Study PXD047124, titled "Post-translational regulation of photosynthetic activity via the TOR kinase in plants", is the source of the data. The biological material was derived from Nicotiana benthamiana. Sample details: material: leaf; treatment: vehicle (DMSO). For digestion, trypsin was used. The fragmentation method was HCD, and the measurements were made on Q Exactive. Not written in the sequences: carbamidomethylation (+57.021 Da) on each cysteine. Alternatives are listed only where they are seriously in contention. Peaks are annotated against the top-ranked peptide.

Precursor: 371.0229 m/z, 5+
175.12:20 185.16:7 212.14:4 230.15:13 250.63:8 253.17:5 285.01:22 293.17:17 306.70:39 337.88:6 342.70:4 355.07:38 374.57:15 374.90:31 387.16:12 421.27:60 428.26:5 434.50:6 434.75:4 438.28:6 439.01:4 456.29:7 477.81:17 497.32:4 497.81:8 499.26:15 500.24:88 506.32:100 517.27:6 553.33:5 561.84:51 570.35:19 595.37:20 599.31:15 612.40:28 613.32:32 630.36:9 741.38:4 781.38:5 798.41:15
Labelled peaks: y1 at 175.12, y5 at 612.40, y5++ at 306.70, y7++ at 421.27, y8++ at 477.81, y9++ at 506.32, y9+++ at 337.88, y10++ at 570.35, b5 at 599.31, y5-NH3 at 595.37, y9-H2O++ at 497.32, y9-NH3++ at 497.81, y10-NH3++ at 561.84, a2 at 185.16, TK-H2O internal at 212.14, TK internal at 230.15, RDN[Deamidated] internal at 387.16, PAIR internal at 438.28, LRDN[Deamidated] internal at 500.24
Peptide matches:
#1 VLRDN[Deamidated]IQGITKPAIRR - fairly confident, 85%
Modifications: deamidation on N5; Molecular formula: C80H143N27O23; Calculated mass: 1850.0850 Da; Precursor error: -3.7 ppm; Explained intensity: 67%; Bonds covered: 7 of 15; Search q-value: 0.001; Observed mass: 1850.078 Da; Residues whose order the peaks leave open: V1-N5, T10-K11, P12-R15